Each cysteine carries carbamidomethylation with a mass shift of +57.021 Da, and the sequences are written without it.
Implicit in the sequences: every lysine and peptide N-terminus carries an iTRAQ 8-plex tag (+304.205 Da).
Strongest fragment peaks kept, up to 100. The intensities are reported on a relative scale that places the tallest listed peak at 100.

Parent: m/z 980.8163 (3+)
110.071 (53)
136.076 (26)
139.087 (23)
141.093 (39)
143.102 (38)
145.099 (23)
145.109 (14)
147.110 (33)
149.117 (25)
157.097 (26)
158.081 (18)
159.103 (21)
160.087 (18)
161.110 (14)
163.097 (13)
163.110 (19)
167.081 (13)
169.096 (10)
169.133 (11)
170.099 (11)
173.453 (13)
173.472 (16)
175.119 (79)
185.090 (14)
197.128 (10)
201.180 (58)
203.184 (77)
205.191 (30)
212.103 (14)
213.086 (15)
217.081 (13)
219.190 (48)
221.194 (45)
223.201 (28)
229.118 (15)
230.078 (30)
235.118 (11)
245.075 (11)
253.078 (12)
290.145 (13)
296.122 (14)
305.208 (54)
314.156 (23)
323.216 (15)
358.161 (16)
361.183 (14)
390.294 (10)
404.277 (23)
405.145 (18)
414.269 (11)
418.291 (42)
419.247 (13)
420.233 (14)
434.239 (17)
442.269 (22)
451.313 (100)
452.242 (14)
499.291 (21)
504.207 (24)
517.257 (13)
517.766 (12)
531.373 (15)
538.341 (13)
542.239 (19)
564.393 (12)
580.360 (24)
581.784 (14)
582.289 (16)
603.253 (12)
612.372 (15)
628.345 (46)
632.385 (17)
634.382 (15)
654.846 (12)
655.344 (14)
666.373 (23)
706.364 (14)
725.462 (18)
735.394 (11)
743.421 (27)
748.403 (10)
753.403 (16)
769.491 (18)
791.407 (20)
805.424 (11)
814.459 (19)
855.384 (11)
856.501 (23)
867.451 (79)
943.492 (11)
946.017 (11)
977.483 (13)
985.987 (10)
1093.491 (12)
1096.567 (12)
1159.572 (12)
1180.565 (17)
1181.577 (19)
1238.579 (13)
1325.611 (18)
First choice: M[Oxidation]TLSNPSELDELMSEEAYEK (99%)
Modifications: oxidation on M1
Formula: C111[13C]14H202N28[15N]2O46S2
Precursor mass error: +1.0 ppm
Explained intensity: 21%
Stretches of unproven order: T2-L3, P6-E8, L9-M13, S14-E15
Peak assignments: [(451.313, "y1"), (580.360, "y2"), (743.421, "y3"), (814.459, "y4"), (943.492, "y5"), (1159.572, "y7"), (452.242, "b1"), (666.373, "b3"), (753.403, "b4"), (867.451, "b5"), (1180.565, "b8"), (735.394, "b4-H2O"), (136.076, "Imm-Y"), (305.208, "tag ion"), (1181.577, "b8 iso1")]

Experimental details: Species: Sus scrofa domesticus. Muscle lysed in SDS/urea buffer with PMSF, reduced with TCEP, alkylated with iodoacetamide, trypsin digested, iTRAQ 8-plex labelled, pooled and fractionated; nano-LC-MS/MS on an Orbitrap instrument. The sample: run type: fraction series; strain: Duroc x Landrace x Large White crossbred; material: longissimus dorsi skeletal muscle; multiplexed diets: control (1.31% lysine), lysine deficiency (0.83% lysine), lysine rescue, pooled reference; fraction: 8. Proteins were digested with trypsin. The instrument was Orbitrap Fusion, and the fragmentation method was HCD.